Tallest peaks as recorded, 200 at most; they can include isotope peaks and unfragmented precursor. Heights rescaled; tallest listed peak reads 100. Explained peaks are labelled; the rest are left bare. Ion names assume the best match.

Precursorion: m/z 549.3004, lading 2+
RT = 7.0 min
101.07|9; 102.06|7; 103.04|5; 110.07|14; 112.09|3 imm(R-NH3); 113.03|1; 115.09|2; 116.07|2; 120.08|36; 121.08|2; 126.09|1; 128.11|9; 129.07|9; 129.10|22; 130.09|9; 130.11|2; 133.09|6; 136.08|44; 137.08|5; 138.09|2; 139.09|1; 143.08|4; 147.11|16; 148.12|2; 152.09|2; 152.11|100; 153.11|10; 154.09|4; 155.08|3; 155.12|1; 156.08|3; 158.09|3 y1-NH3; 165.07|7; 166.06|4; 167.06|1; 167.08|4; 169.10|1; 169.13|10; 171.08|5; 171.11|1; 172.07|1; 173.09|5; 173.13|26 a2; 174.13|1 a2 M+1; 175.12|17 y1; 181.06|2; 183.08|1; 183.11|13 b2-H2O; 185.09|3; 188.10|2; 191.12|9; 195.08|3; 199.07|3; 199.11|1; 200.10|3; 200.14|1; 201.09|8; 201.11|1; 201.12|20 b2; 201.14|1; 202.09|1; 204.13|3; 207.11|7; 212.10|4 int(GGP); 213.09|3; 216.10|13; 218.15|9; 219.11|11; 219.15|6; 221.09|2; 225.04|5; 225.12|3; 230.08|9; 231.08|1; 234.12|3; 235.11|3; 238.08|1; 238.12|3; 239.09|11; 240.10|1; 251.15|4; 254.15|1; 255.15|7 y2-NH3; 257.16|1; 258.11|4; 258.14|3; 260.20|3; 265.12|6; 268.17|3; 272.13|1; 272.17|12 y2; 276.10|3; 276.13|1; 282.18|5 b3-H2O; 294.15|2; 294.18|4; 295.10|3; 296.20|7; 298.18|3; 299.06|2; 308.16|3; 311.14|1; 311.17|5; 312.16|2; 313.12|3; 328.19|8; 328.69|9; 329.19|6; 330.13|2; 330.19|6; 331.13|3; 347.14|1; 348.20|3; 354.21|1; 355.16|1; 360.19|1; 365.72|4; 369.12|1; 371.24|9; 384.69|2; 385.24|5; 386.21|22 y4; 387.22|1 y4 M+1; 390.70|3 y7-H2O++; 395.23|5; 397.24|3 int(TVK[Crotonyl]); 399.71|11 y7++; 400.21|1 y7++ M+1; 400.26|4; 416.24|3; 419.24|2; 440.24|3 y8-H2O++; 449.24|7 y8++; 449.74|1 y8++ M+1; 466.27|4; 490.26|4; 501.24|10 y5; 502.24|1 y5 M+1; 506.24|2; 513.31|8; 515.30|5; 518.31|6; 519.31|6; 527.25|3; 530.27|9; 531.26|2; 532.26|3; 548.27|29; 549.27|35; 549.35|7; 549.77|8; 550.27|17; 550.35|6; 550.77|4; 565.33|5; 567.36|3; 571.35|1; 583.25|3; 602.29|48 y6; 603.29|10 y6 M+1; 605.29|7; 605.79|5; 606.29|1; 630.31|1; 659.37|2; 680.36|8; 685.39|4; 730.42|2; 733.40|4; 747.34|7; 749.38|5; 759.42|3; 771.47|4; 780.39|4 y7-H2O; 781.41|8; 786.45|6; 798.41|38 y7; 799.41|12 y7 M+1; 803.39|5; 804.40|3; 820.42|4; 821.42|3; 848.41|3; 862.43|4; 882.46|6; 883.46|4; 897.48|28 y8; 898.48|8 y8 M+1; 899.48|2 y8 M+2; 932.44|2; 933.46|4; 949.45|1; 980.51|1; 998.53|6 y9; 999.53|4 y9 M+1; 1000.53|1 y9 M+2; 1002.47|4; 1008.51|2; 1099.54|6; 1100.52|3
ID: VTVK[Crotonyl]TDGGPR 99%
Error: -1.3 ppm
Matched intensity: 26%
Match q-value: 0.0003
Precursor neutral mass: 1096.586 Da

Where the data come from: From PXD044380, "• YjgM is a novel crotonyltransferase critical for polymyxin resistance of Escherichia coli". Organism: Escherichia coli. Sample details: material: whole-cell protein; genotype: wild type; extract: crotonyl-lysine peptide enrichment. Peptides were produced with trypsin as the protease. Recorded with HCD fragmentation (instrument: Q Exactive).